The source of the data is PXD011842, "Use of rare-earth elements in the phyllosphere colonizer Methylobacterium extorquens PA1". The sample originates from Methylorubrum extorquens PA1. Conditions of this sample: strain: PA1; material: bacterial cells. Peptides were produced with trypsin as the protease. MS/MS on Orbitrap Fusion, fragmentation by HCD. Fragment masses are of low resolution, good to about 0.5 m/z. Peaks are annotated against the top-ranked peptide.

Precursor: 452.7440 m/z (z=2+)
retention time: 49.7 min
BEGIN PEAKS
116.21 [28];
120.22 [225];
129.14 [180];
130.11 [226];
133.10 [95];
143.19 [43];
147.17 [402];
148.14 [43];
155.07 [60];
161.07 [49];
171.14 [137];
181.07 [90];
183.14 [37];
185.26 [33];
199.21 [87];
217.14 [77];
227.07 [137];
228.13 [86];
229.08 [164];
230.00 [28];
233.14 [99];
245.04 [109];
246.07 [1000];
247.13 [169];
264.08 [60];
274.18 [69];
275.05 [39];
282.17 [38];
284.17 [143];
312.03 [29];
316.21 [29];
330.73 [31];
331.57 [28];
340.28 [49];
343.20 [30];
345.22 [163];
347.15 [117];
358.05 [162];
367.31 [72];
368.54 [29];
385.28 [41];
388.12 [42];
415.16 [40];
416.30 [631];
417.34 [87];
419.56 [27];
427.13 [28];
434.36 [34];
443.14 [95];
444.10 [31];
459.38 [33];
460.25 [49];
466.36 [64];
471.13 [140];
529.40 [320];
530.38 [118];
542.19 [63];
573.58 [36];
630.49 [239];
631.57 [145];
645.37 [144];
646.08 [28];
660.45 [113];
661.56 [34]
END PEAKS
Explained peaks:
mz,ion
246.07,y2
416.30,y4
147.17,y1
529.40,y5
130.11,y1-NH3
129.14,y1-H2O
345.22,y3
358.05,b3-H2O
471.13,b4-H2O
227.07,b2-H2O
530.38,y5+i
660.45,y6
245.04,b2
417.34,y4+i
217.14,a2
542.19,b5-H2O
661.56,y6+i
Assignment: EDMLAVVK (99%)
Calculated monoisotopic mass: 903.4736 Da
Mass error: -0.1 ppm
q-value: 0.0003
Protein: DNA-directed RNA polymerase subunit beta (rpoB, A9W8N8)
Observed mass: 903.473 Da